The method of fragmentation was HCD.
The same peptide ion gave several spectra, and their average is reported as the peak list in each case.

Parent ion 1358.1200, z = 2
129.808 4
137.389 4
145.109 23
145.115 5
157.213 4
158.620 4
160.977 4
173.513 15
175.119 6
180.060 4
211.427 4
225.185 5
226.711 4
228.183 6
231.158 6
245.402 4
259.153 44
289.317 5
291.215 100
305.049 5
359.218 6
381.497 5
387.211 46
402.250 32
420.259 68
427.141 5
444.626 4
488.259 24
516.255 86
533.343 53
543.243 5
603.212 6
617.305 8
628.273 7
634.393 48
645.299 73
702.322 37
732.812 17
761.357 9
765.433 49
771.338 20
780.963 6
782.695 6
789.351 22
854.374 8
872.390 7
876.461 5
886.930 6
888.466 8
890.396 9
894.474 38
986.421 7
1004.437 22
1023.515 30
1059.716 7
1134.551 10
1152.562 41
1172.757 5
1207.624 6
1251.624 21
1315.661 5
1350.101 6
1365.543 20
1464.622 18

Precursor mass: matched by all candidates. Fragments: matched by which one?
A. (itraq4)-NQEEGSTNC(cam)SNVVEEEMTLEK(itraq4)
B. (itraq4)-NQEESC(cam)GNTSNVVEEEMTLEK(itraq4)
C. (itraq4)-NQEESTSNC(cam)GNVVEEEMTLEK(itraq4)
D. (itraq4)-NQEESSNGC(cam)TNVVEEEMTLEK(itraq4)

Select A ((itraq4)-NQEEGSTNC(cam)SNVVEEEMTLEK(itraq4)). Counting the matched b and y ions gives 19 for A, 15 for B, 16 for C and 15 for D.

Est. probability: 0.99
Identified fragments: 291.215: y1 | 420.259: y2 | 533.343: y3 | 634.393: y4 | 765.433: y5 | 894.474: y6 | 1023.515: y7 | 1152.562: y8 | 1251.624: y9 | 259.153: b1 | 387.211: b2 | 516.255: b3 | 645.299: b4 | 702.322: b5 | 789.351: b6 | 890.396: b7 | 1004.437: b8 | 1365.543: b11 | 1464.622: b12 | 402.250: y2-H2O | 876.461: y6-H2O | 1134.551: y8-H2O | 628.273: b4-NH3 | 771.338: b6-H2O | 872.390: b7-H2O | 231.158: a1 | 359.218: a2 | 488.259: a3 | 617.305: a4 | 761.357: a6 | 145.109: whole tag